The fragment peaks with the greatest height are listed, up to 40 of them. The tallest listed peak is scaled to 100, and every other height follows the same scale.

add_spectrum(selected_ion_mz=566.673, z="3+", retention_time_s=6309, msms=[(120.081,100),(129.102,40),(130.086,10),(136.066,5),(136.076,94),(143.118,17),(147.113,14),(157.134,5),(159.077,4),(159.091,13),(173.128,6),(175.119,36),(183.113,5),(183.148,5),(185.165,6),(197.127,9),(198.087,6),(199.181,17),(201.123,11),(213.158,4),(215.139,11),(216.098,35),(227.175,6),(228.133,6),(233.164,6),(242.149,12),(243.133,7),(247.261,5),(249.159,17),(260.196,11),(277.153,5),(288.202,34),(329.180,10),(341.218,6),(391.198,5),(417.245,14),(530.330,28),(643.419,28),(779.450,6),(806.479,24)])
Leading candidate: LKNLYFLYLIELR, 0.98
PTMs: none
Monoisotopic mass: 1696.9916 Da
Matched intensity: 64%
Neutral mass: 1696.997 Da
Fragment annotation:
120.081,imm(F)
136.076,imm(Y)
175.119,y1
288.202,y2
643.419,y5
530.330,y4
806.479,y6
199.181,int LI-28
249.159,int LY-28
417.245,y3
215.139,int IE-28
243.133,int IE
779.450,b6
227.175,int LI
228.133,int NL
391.198,int NLY
277.153,int LY

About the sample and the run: Source organism: Homo sapiens. Sample details: strain: UM-UC-3; material: cultured cells; genotype: HDAC5 overexpression (lentiviral); health: urothelial carcinoma; medium: DMEM GlutaMAX with 10% fetal calf serum. The proteins underwent trypsin digestion. Run on Q Exactive, fragmented with HCD.